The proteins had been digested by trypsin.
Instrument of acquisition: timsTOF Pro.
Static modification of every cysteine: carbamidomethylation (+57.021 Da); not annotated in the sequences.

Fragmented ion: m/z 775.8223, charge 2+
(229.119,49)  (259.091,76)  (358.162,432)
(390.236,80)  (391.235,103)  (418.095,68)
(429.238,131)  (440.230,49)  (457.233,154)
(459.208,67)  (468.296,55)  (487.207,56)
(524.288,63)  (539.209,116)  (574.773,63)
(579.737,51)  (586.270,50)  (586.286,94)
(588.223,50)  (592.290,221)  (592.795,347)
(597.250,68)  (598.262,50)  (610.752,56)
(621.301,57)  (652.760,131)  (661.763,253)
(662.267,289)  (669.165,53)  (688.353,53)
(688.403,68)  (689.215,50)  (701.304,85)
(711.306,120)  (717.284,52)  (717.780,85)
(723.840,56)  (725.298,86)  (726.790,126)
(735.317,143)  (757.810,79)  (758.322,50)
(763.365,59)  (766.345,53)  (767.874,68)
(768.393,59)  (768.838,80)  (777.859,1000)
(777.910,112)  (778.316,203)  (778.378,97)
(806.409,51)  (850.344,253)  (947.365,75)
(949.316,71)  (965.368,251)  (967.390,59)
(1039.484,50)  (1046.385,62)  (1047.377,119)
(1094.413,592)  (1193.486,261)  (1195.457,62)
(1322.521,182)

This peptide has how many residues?
Number of residues: 13.

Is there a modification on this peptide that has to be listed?
No reportable modification.

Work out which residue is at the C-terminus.
Lysine, symbol K.

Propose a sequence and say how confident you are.
VEEVEDDDDDDKK (0.99)

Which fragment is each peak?
b2 229.119, b3 358.162, y3 390.236, a4 429.238, b4 457.233, int EEVE 487.207, b5 586.270, y10^2+ 597.250, y11-H2O^2+ 652.760, y11^2+ 661.763, y11^2+ M+1 662.267, b6 701.304, y12-H2O^2+ 717.284, y12-NH3^2+ 717.780, y6 735.317, y7 850.344, y8-H2O 947.365, y8 965.368, b9 1046.385, y9 1094.413, y10 1193.486, y11 1322.521

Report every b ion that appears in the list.
b2, b3, b4, b5, b6 and b9.

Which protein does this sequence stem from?
Hsp82 (B3G3X7), residues 251 to 263 (other genes whose proteins hold it: 4).

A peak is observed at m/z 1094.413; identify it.
What appears at m/z 1094.413 is y9, namely the last 9 residues (EDDDDDDKK), charge 1+.

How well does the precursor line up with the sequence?
The calculated m/z comes out at 775.8207, for an error of +2.1 ppm.